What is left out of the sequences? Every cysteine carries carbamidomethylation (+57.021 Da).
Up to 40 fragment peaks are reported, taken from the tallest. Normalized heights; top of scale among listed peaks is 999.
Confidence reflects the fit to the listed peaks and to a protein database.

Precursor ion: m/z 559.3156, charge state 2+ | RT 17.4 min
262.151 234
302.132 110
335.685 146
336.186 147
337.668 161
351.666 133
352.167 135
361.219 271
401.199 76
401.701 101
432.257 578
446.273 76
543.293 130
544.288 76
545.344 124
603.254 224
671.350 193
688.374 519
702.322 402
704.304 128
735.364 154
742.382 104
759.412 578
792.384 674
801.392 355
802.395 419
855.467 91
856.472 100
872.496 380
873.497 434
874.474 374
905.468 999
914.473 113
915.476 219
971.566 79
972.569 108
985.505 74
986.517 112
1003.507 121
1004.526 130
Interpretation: IVLGGSTVSER 0.90
Modifications: none
Order not fixed by the main ion series: G5-R11
Fragment annotation: 905.468 is y9; 792.384 is y8; 735.364 is y7; 1004.526 is y10; 986.517 is y10-18
Likely co-fragmented peptide: DKACQVVLAQQAVSR, charge 3, m/z 558.30; its peaks: 262.151 is y2; 361.219 is y3; 432.257 is y4; 603.254 is b5; 688.374 is y6; 702.322 is b6; 759.412 is y7; 801.392 is b7; 872.496 is y8; 914.473 is b8; 971.566 is y9

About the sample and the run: Origin (species): Myxococcus xanthus DK 1622. Experimental condition: strain: DK1622 background; material: cells. Cleaved with trypsin. Recorded with HCD fragmentation (instrument: Orbitrap Exploris 480).